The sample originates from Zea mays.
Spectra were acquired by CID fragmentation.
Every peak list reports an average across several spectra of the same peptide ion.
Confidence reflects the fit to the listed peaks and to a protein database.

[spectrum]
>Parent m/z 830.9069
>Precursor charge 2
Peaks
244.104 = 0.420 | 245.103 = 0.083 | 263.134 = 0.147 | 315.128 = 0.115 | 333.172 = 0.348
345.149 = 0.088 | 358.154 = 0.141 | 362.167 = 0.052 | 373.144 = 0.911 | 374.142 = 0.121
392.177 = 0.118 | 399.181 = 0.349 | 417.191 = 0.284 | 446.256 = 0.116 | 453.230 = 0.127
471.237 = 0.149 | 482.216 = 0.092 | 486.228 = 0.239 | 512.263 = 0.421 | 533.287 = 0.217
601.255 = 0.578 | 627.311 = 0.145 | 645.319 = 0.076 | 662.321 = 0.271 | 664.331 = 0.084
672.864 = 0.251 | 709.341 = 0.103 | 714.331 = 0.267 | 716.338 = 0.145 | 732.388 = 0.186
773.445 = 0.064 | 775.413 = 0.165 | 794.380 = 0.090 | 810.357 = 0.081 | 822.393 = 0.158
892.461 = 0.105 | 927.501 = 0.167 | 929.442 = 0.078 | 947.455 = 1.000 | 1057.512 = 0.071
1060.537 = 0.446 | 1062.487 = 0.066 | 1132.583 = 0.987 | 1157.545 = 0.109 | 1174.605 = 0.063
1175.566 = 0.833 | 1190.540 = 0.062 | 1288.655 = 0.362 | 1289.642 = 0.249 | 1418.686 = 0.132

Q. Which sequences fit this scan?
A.
1. GWEIDIDGLESIADK 99%

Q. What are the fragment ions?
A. 244.104 [b2] | 245.103 [b2 isotope] | 333.172 [y3] | 345.149 [a3] | 358.154 [int EID] | 373.144 [b3] | 374.142 [b3 isotope] | 446.256 [y4] | 471.237 [int EIDI] | 486.228 [b4] | 533.287 [y5] | 601.255 [b5] | 662.321 [y6] | 709.341 [y13 2+] | 714.331 [b6] | 775.413 [y7] | 822.393 [p-NH3 2+] | 929.442 [y9-H2O] | 947.455 [y9] | 1060.537 [y10] | 1157.545 [y11-H2O] | 1175.566 [y11] | 1288.655 [y12] | 1289.642 [y12 isotope]

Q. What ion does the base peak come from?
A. Identity of m/z 947.455: y9 - the last 9 residues (DGLESIADK), charge 1+.

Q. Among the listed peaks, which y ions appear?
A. y3, y4, y5, y6, y7, y9, y10, y11, y12 and y13.